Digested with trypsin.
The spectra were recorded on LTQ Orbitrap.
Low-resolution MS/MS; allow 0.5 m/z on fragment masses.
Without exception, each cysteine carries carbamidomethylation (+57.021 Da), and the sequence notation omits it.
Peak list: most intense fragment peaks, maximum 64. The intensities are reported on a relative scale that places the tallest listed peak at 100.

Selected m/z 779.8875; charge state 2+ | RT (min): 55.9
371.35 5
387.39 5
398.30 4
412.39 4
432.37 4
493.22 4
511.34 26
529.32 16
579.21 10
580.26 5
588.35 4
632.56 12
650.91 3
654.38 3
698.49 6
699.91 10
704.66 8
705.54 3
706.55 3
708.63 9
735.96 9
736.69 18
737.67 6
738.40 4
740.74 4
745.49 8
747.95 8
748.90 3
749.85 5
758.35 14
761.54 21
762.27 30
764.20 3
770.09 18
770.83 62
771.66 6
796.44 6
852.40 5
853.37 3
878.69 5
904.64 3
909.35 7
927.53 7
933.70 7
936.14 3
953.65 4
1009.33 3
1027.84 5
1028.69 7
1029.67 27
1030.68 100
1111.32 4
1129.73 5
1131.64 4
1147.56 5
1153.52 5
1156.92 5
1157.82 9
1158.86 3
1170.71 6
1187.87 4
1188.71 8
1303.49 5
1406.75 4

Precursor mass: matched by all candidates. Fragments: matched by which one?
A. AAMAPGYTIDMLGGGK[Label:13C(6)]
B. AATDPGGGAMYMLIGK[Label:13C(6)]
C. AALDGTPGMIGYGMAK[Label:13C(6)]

Candidate C, AALDGTPGMIGYGMAK[Label:13C(6)]. Matching b and y ions: 4 for A, 3 for B and 14 for C.

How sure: 99%
Fragment matches:
* 371.35 = b(4)+
* 412.39 = y(4)+
* 511.34 = b(6)-H2O+
* 529.32 = b(6)+
* 632.56 = y(6)+
* 699.91 = y(14)-H2O++
* 745.49 = y(7)+
* 770.83 = precursor-H2O++
* 796.44 = b(9)-H2O+
* 927.53 = b(10)+
* 933.70 = y(9)+
* 1030.68 = y(10)+
* 1129.73 = b(12)-H2O+
* 1131.64 = y(11)+
* 1147.56 = b(12)+
* 1170.71 = y(12)-H2O+
* 1188.71 = y(12)+
* 1406.75 = b(15)+